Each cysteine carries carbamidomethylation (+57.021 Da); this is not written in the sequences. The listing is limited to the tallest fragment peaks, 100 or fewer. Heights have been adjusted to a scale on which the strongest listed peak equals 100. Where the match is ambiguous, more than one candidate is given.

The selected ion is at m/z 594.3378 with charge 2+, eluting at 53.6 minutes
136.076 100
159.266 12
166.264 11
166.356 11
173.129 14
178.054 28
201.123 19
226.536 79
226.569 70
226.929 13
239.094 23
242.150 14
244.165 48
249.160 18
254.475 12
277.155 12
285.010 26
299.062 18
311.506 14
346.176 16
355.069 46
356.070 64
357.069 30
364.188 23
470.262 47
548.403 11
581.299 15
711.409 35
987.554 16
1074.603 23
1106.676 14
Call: LSYILQPEPK
ID confidence: 0.99
Mods: none
Chemical formula: C56H90N12O16
Calculated mass: 1186.6598 Da
Intensity explained: 45%
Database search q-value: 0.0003
Taxon: Fervidobacterium gondwanense
Observed mass: 1186.661 Da
Fragment ions: 244.165 [y2] | 470.262 [y4] | 711.409 [y6] | 987.554 [y8] | 1074.603 [y9] | 201.123 [b2] | 364.188 [b3] | 581.299 [y5-NH3] | 346.176 [b3-H2O] | 173.129 [a2] | 242.150 [int LQ] | 249.160 [int YI-CO] | 277.155 [int YI] | 136.076 [Imm-Y]

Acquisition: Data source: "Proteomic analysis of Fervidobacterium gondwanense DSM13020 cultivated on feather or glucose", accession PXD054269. Taxonomy: Fervidobacterium gondwanense DSM 13020. Recorded for this sample: strain: DSM 13020; genome: CP126501. The digest was prepared with trypsin. MS used: Orbitrap Exploris 480.